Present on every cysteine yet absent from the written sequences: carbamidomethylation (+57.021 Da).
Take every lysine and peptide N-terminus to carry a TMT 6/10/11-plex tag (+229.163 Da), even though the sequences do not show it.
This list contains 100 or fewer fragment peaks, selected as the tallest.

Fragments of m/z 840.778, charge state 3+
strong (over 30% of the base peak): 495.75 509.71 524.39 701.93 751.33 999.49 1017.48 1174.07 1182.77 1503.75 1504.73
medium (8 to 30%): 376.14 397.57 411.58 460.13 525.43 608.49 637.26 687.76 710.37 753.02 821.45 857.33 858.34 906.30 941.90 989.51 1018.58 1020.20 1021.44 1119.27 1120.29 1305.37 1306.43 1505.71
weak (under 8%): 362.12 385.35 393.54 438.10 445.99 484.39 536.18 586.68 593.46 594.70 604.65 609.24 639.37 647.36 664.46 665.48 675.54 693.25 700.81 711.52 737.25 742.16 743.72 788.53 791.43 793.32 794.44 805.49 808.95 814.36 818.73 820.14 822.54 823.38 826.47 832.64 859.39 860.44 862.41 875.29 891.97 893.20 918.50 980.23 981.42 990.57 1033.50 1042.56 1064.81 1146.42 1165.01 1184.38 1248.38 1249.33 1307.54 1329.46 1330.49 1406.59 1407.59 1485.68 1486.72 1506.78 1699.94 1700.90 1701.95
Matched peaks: 524.39 y4, 639.37 y5 +D, 710.37 y6 +A, 857.33 y7 +F, 1020.20 y8 +Y, 1119.27 y9 +V, 1248.38 y10 +E, 1305.37 y11 +G, 1406.59 y12 +T, 1503.75 y13 +P, 1699.94 y15 +PV, 376.14 b2++ +YK, 821.45 b3 +A, 411.58 b3++, 918.50 b4 +P, 460.13 b4++, 1017.48 b5 +V, 509.71 b5++, 608.49 b7++ +PT, 637.26 b8++ +G, 751.33 b10++ +EV, 832.64 b11++ +Y, 906.30 b12++ +F, 941.90 b13++ +A, 1042.56 b15++ +DS, 1174.07 b17++ +FD, 989.51 a5, 999.49 b14++ or b5-H2O, 525.43 y4 isotope, 711.52 y6 isotope, 822.54 b3 isotope, 858.34 y7 isotope, 1018.58 b5 isotope, 1249.33 y10 isotope, 1306.43 y11 isotope, 1407.59 y12 isotope, 1504.73 y13 isotope
Hits:
#1 YKAPVPTGEVYFADSFDR (prob. 99%)
PTMs: only the fixed ones
Theoretical neutral mass: 2519.3102 Da
Matched intensity: 61%
Backbone bonds with an ion: 15 of 17

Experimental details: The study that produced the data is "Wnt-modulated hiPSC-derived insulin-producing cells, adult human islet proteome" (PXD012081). The sample was taken from Homo sapiens. Sample conditions: run type: fraction series; material: hiPSC-derived pancreatic endocrine cells and adult pancreatic islets (mixed in TMT pool); extract: basic pH reversed-phase peptide fraction. Peptides were generated by digestion with trypsin. Mass spectrometer: Orbitrap Fusion. Fragmentation method: CID. The fragment scans are low resolution (about ±0.5 m/z).